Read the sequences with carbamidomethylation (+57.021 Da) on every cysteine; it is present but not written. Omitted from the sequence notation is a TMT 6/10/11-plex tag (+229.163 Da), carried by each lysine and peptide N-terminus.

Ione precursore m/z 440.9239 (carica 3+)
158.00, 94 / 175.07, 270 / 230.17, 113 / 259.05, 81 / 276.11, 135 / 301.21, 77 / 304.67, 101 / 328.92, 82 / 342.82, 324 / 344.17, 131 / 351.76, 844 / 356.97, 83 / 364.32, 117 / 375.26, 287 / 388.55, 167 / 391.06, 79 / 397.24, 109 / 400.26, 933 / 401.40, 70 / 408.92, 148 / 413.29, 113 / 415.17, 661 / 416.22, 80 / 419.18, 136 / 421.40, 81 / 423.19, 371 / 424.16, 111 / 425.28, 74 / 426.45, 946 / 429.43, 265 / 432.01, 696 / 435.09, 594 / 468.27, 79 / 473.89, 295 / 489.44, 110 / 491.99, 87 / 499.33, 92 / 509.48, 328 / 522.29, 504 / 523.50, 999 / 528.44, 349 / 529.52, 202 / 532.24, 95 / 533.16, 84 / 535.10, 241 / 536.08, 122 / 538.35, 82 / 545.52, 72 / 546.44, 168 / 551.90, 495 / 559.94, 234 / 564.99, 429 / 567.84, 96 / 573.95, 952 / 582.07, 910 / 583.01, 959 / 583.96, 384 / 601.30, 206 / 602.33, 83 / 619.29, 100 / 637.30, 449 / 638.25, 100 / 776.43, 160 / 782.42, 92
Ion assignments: y1 = 175.07, y2 = 276.11, b4++ = 342.82, b1 = 344.17, y3 = 375.26, b5-H2O++ = 391.06, y6++ or b2-H2O = 397.24, b5++ = 400.26, b2 = 415.17, b2 iso1 = 416.22, precursor-H2O+++ = 435.09, b6++ = 473.89, y8++ = 489.44, y4 = 522.29, b7++ = 523.50, b3 = 528.44, b8-H2O++ = 564.99, b8++ = 573.95, y5 = 637.30, y5 iso1 = 638.25
Best candidate: NAIRDFVTR, 0.99
Modifications: only the fixed ones | Formula: C55[13C]4H98N17[15N]O16 | Mass error: -1.1 ppm | Matched intensity: 43% | Bond coverage: 8 of 8 | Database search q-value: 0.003 | From protein: Collagen alpha-3(VI) chain (Col6a3, E9PWQ3) | Location: 461-469 | Measured neutral mass: 1319.750 Da | Stretches of unproven order: none

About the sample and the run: The sample was prepared from Mus musculus. Enzyme: trypsin. Fragmentation: CID; instrument: Orbitrap Fusion Lumos. MS2 resolution: low (0.5 m/z tolerance).